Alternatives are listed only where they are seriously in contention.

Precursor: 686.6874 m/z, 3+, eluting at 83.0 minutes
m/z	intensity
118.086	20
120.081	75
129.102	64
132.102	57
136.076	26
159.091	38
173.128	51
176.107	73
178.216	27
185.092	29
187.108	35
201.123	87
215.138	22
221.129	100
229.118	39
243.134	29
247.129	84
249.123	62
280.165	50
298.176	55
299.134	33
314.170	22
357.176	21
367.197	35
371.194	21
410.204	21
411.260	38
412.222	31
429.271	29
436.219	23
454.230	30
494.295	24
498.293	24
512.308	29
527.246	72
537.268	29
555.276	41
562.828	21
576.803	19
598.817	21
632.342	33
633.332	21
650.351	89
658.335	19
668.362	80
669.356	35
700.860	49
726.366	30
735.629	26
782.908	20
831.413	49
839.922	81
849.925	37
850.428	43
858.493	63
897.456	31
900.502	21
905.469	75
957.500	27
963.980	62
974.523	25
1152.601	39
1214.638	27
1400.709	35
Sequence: FTPRLPMNKEWPSNLDL (strong)
Elemental formula: C94H144N24O26S; Precursor error: -0.0 ppm; Matched intensity: 39%; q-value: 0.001; Observed mass: 2057.040 Da
Marked peaks: imm. F (120.081) | y1 (132.102) | imm. W (159.091) | a2 (221.129) | y2-H2O (229.118) | y2 (247.129) | b2 (249.123) | internal PSN (299.134) | internal PSNL (412.222) | internal PSNLD (527.246) | b10-H2O^2 (598.817) | y6 (658.335) | b11^2 (700.860) | b14^2 (849.925) | b14^2 13C (850.428) | b15-H2O^2 (897.456) | y15^2 (905.469) | b8 (957.500) | b16^2 (963.980) | b10 (1214.638) | b11 (1400.709)

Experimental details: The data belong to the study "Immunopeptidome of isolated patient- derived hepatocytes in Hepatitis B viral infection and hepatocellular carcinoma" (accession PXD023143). The sample is from Homo sapiens. Sample conditions: extract: HLA-I bound peptides (immunoprecipitation). Sample preparation did not include digestion with a protease. Tandem mass spectra were obtained on Orbitrap Fusion Lumos by means of HCD fragmentation.